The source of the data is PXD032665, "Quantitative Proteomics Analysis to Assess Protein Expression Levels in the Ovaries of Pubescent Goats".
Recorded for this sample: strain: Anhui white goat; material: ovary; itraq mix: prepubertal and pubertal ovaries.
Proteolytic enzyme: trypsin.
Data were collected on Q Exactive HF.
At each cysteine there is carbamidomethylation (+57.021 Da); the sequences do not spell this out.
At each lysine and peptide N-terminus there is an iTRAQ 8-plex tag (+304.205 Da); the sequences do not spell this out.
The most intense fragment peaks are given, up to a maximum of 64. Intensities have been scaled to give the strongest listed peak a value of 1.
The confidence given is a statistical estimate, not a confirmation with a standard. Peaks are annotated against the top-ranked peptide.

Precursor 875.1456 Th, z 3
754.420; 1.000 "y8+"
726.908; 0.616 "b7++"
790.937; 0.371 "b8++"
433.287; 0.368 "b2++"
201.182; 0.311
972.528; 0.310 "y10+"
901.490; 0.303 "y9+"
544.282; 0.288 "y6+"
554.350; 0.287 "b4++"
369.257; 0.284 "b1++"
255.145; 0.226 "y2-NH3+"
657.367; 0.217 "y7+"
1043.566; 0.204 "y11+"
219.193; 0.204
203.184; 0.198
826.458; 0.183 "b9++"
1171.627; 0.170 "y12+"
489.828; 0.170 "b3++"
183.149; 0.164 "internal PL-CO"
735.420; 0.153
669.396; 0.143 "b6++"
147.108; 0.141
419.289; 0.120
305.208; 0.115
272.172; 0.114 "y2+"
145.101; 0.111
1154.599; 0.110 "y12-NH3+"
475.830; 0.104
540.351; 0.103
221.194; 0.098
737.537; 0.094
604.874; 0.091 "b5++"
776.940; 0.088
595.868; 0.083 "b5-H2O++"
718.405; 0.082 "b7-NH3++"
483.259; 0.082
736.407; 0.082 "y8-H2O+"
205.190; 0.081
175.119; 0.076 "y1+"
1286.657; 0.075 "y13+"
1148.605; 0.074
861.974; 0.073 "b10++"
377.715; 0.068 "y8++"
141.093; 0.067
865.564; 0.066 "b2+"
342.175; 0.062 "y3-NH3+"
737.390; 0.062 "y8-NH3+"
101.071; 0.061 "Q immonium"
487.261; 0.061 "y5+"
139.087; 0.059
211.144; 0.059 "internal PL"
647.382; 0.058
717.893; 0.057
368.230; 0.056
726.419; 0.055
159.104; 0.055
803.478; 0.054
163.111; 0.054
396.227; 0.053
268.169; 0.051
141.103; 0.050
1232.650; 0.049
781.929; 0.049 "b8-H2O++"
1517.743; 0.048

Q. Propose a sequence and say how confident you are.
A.
  KQLETEDQAAFPLGGASPR (99%)

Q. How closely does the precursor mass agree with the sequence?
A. Compared with the calculated m/z (875.1482), the error amounts to -2.9 ppm.